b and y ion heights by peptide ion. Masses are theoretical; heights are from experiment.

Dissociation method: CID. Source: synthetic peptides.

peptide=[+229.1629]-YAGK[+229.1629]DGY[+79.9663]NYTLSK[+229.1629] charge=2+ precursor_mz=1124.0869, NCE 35
376.28	7	y1
393.23	2	b1
463.31	9	y2
464.27	3	b2
521.29	2	b3
576.39	5	y3
677.44	4	y4
785.87	1	b9²⁺
836.39	1	b10²⁺
840.50	5	y5
863.94	2	y10²⁺
878.55	15	b4
892.46	6	y11²⁺
927.97	9	y12²⁺
936.45	2	b12²⁺
954.55	3	y6
993.58	100	b5
1050.60	3	b6
1254.60	63	y8
1293.63	1	b7
1369.62	9	y9
1407.67	2	b8
1570.73	2	b9
1671.78	1	b10
1783.90	2	y11
1784.87	4	b11
1854.94	3	y12

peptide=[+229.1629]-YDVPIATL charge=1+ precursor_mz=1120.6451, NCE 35
393.23	7	b1
508.26	100	b2
514.32	4	y5
607.33	96	b3
613.39	2	y6
704.38	10	b4
817.47	41	b5
888.50	51	b6
989.55	38	b7

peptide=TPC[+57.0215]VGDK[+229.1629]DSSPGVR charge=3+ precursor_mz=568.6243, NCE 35
175.12	1	y1
199.11	2	b2
214.63	2	y4²⁺
258.15	3	y5²⁺
359.14	5	b3
428.26	6	y4
458.21	9	b4
494.26	9	b7²⁺
515.29	8	y5
537.81	15	y8²⁺
551.77	19	b8²⁺
595.32	11	y9²⁺
602.33	17	y6
623.83	100	y10²⁺
630.26	6	b6
638.81	2	b10²⁺
673.37	36	y11²⁺
717.35	9	y7
753.38	41	y12²⁺
765.38	3	b13²⁺
801.91	4	y13²⁺

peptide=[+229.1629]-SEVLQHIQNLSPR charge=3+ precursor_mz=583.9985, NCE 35
175.12	3	y1
272.17	8	y2
293.67	8	y5²⁺
317.20	2	b1
357.70	15	y6²⁺
359.20	20	y3
414.24	5	y7²⁺
446.24	12	b2
462.26	87	b6²⁺
472.29	17	y4
482.77	43	y8²⁺
518.80	40	b7²⁺
545.31	40	b3
546.80	27	y9²⁺
586.33	3	y5
603.34	7	y10²⁺
639.85	15	b9²⁺
652.88	22	y11²⁺
658.40	28	b4
696.40	48	b10²⁺
714.39	100	y6
717.40	7	y12²⁺
739.91	10	b11²⁺
786.46	75	b5
788.44	17	b12²⁺
827.47	52	y7
923.51	7	b6
964.53	15	y8
1036.60	2	b7
1164.66	2	b8

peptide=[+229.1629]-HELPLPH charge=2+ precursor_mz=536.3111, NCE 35
156.08	3	y1
253.13	38	y2
353.71	5	b4²⁺
366.21	1	y3
367.23	3	b1
410.25	10	b5²⁺
458.78	6	b6²⁺
463.27	13	y4
496.27	12	b2
576.35	7	y5
609.36	28	b3
705.39	1	y6
706.41	3	b4
819.49	100	b5
916.55	3	b6

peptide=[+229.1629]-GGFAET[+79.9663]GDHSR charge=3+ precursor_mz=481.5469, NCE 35
175.12	17	y1
200.11	23	y3²⁺
257.62	6	y4²⁺
262.15	20	y2
286.13	100	y5²⁺
287.19	33	b1
344.21	40	b2
376.64	56	y6²⁺
399.21	27	y3
441.16	19	y7²⁺
476.68	2	y8²⁺
491.28	39	b3
514.24	16	y4
550.21	8	y9²⁺
562.32	76	b4
571.26	37	y5
578.72	3	y10²⁺
591.24	18	b9²⁺
634.76	16	b10²⁺
691.36	67	b5
752.27	2	y6
872.38	4	b6
929.40	1	b7
1044.42	4	b8

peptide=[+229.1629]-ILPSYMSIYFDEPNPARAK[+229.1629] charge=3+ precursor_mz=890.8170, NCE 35
343.25	19	b1
376.28	11	y1
386.26	5	y5²⁺
443.28	1	y6²⁺
447.31	7	y2
456.34	21	b2
491.80	41	y7²⁺
556.32	41	y8²⁺
603.41	2	y3
613.84	3	y9²⁺
640.42	5	b4
674.45	2	y4
687.37	5	y10²⁺
768.90	11	y11²⁺
771.50	9	y5
803.49	12	b5
825.45	10	y12²⁺
868.96	31	y13²⁺
934.53	10	b6
982.60	20	y7
1016.01	3	y15²⁺
1021.56	7	b7
1059.53	7	y16²⁺
1108.06	100	y17²⁺
1111.64	15	y8
1112.57	11	b17²⁺
1134.64	8	b8
1148.09	6	b18²⁺
1164.60	42	y18²⁺
1226.67	7	y9
1297.71	4	b9
1373.74	5	y10
1444.77	1	b10
1536.80	6	y11
1559.80	19	b11
1688.84	6	b12
1736.92	2	y13

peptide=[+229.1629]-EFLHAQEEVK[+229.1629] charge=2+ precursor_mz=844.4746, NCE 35
359.21	40	b1
376.28	63	y1
475.34	43	y2
478.26	16	b6²⁺
506.28	70	b2
535.30	5	y7²⁺
542.78	5	b7²⁺
591.84	4	y8²⁺
604.39	34	y3
607.31	10	b8²⁺
619.37	95	b3
656.84	7	b9²⁺
665.37	17	y9²⁺
733.43	38	y4
756.42	80	b4
827.46	71	b5
861.49	34	y5
932.53	91	y6
955.52	27	b6
1069.58	100	y7
1084.56	27	b7
1182.67	32	y8
1213.61	40	b8
1312.67	29	b9
1329.74	28	y9

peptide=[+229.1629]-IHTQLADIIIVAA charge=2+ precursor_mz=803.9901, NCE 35
343.25	2	b1
373.24	1	y4
447.27	2	b6²⁺
480.31	2	b2
486.33	1	y5
504.79	9	b7²⁺
561.33	40	b8²⁺
581.36	3	b3
599.41	4	y6
617.87	66	b9²⁺
632.87	3	y12²⁺
674.41	85	b10²⁺
709.42	7	b4
714.44	10	y7
723.95	100	b11²⁺
759.47	58	b12²⁺
785.48	41	y8
822.50	3	b5
893.54	4	b6
898.56	4	y9
1008.57	7	b7
1026.62	3	y10
1121.65	5	b8
1127.67	5	y11
1234.74	5	b9
1264.73	1	y12
1347.82	1	b10

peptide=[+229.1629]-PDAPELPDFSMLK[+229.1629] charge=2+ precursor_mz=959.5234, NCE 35
376.28	14	y1
442.25	100	b2
485.27	3	y6²⁺
489.36	8	y2
513.29	33	b3
610.34	2	b4
620.40	7	y3
707.43	10	y4
738.90	2	y11²⁺
739.38	39	b5
852.47	44	b6
854.50	63	y5
969.53	3	y6
1064.55	40	b8
1066.58	67	y7
1179.66	21	y8
1211.61	4	b9
1298.65	4	b10
1308.71	5	y9
1405.76	58	y10
1429.69	5	b11
1476.80	61	y11
1542.77	9	b12
1591.82	2	y12

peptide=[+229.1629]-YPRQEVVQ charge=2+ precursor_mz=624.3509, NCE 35
246.14	6	y2
345.21	1	y3
379.71	7	y6²⁺
387.73	5	b4²⁺
393.23	28	b1
452.25	68	b5²⁺
490.29	2	b2
501.78	45	b6²⁺
551.32	100	b7²⁺
602.31	40	y5
646.39	6	b3
758.42	4	y6
774.45	1	b4
855.47	54	y7
903.49	7	b5
1002.56	16	b6
1101.63	17	b7

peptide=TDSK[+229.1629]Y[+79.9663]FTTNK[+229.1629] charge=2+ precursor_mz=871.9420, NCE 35
376.28	4	y1
490.32	3	y2
591.37	3	y3
661.37	3	b4
692.41	2	y4
720.39	3	y7²⁺
763.90	100	y8²⁺
821.42	2	y9²⁺
839.48	12	y5
904.40	1	b5
1051.47	2	b6
1082.51	2	y6
1152.52	2	b7
1367.61	3	b9

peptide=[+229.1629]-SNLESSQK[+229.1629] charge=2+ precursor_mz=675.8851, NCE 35
317.20	31	b1
376.28	84	y1
404.22	5	y5²⁺
431.25	66	b2
460.77	3	y6²⁺
504.33	38	y2
517.79	17	y7²⁺
544.33	100	b3
591.37	53	y3
678.40	3	y4
760.40	48	b5
807.44	79	y5
847.44	29	b6
920.53	55	y6
975.49	47	b7
1034.57	53	y7